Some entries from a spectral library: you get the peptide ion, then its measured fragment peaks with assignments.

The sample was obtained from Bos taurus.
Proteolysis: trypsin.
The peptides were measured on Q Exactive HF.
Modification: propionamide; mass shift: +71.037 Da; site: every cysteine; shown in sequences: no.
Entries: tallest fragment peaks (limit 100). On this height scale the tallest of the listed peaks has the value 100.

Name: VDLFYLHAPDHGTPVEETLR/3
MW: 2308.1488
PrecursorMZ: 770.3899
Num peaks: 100
169.10 6 int. AP
169.13 5 int. PV-CO
175.12 9 y1
181.11 4 int. HA-CO
187.11 11 a2
197.13 3 int. PV
201.12 4 int. DL-CO
209.10 16 int. HA
215.10 26 b2
229.12 4 int. DL
233.17 8 int. LF-CO
251.15 7 int. LH
261.16 8 int. LF
283.14 4 int. FY-CO
300.19 4 a3
311.14 6 int. FY
322.19 9 int. LHA
328.19 38 b3
376.19 11 int. DLF
389.25 8 y3
414.21 12 int. YLH
421.18 5 int. HAPD
422.23 14 y7++
424.22 6 int. LFY
429.25 3
446.22 3
447.26 8 a4
475.26 6 b4
485.25 10 int. YLHA
490.20 3
491.25 3
492.26 3 y9-H2O++
508.22 3 int. PDHGT
518.29 10 y4
539.25 9 int. DLFY
560.79 5 y10-H2O++
561.29 7 y10-H2O++ isotope
569.80 11 y10++
576.78 3
579.25 3
604.33 4
606.31 4
610.32 4
626.81 3
627.31 7 y11++
632.32 11
638.32 6 b5
640.83 6
647.34 14 y5
652.34 4
654.82 5 b11++
655.32 6 b11++ isotope
661.33 4 y17+++
666.83 9 y12-H2O++
674.36 3
675.84 19 y12++
683.33 11 b12++
693.02 3
693.35 6
698.31 3
699.03 7 y18+++
702.35 11 y13-H2O++
711.36 31 y13++
716.32 3
719.86 3
724.85 7 b13-H2O++
725.35 7 b13-H2O++ isotope
731.37 3
731.70 4
733.85 6 b13++
737.37 4 y19+++
745.40 6
746.41 10 y6
764.39 6 precursor-H2O+++
779.88 33 y14++
789.40 3
826.43 3 y7-NH3
827.42 7 y15-H2O++
836.43 23 y15++
843.46 100 y7
860.45 6
888.46 8 b7
900.46 4
908.95 8 y16-H2O++
917.96 31 y16++
944.50 14 y8
957.50 3
959.50 10 b8
974.46 3
982.48 7 y17-H2O++
991.49 21 y17++
1001.52 34 y9
1048.04 9 y18++
1105.55 8 y19++
1138.58 16 y10
1171.57 7 b10
1253.61 3 y11
1332.66 6 y12-H2O
1350.67 47 y12
1421.71 11 y13
Certainty: 0.99